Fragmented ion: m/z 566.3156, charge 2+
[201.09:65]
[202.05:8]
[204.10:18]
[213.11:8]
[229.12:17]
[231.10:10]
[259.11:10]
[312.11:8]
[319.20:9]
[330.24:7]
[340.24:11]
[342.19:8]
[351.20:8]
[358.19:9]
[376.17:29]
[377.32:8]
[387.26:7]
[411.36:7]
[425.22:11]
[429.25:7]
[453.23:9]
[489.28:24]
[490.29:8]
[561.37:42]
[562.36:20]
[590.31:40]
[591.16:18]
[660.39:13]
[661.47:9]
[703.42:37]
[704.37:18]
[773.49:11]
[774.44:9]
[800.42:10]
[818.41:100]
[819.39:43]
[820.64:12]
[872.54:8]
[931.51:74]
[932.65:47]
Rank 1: SLIDLTLGDGK (prob. 0.99)
Modified residues: none
Precursor error: -1.5 ppm
Share of listed intensity explained: 70%
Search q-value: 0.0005
Precursor neutral mass: 1130.617 Da
Identified fragments:
[201.09:65] b2
[202.05:8] none
[204.10:18] y2
[213.11:8] none
[229.12:17] none
[231.10:10] none
[259.11:10] none
[312.11:8] none
[319.20:9] y3
[330.24:7] none
[340.24:11] none
[342.19:8] none
[351.20:8] none
[358.19:9] y4-H2O
[376.17:29] y4
[377.32:8] y4+i
[387.26:7] none
[411.36:7] b4-H2O
[425.22:11] none
[429.25:7] b4
[453.23:9] none
[489.28:24] y5
[490.29:8] y5+i
[561.37:42] none
[562.36:20] none
[590.31:40] y6
[591.16:18] y6+i
[660.39:13] none
[661.47:9] none
[703.42:37] y7
[704.37:18] y7+i
[773.49:11] none
[774.44:9] none
[800.42:10] y8-H2O
[818.41:100] y8
[819.39:43] y8+i
[820.64:12] none
[872.54:8] none
[931.51:74] y9
[932.65:47] y9+i

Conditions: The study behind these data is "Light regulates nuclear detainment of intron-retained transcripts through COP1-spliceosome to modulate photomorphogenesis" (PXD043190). The sample is from Arabidopsis thaliana. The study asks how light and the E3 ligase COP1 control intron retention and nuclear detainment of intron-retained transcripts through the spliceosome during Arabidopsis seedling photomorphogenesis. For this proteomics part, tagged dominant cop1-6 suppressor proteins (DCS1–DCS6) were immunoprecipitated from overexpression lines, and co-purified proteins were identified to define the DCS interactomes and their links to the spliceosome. The sample: genotype: DCS6 overexpression (YFP tag); treatment: immunoprecipitation bait DCS6 (YFP tag). Proteolytic enzyme: trypsin. Instrument and fragmentation method: Orbitrap Fusion, HCD. MS2 resolution: low (0.5 m/z tolerance).